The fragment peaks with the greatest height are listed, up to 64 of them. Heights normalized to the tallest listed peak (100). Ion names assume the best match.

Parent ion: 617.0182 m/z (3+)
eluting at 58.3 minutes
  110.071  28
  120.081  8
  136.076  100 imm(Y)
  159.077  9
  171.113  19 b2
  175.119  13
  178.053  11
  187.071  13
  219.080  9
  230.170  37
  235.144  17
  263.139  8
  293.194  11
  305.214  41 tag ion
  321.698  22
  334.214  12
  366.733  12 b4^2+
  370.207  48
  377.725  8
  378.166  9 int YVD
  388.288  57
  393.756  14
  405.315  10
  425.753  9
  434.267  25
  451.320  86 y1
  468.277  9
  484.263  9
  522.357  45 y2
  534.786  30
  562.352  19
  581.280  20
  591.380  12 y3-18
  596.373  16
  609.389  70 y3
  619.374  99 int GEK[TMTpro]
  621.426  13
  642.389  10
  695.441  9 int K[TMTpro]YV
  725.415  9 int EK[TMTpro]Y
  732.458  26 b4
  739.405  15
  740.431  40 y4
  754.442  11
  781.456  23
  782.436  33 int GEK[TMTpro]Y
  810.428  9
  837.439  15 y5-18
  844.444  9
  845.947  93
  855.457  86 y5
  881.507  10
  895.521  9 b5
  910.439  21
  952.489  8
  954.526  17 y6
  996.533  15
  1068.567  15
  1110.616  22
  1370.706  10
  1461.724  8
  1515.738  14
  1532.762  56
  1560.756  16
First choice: IGEK[TMTpro]YVDMSAK[TMTpro]
Match confidence: confident
Monoisotopic mass: 1848.0312 Da | Source protein: ATP synthase peripheral stalk subunit OSCP, mitochondrial (Atp5po, Q9DB20) | Protein positions: 189-199 | Taxon: Mus musculus | Stretches of unproven order: I1-G2, E3-K4

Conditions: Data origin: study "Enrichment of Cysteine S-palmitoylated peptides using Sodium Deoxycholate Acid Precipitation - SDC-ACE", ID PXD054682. Species listed for the study: Acyrthosiphon pisum and Mus musculus. Conditions of this sample: material: tissue membrane protein fraction (pooled TMT mix of six tissues); tmt channels: kidney, heart, brain, liver, brown adipose tissue, white adipose tissue (2 replicates each), tissue mixture; extract: SDC-ACE enriched de-palmitoylated peptides; method: TMTpro labelling, high pH RP fractionation, Orbitrap Exploris 480, HCD; fraction: high pH fraction 05. Digestion protease: trypsin. Note that fragmentation was by HCD.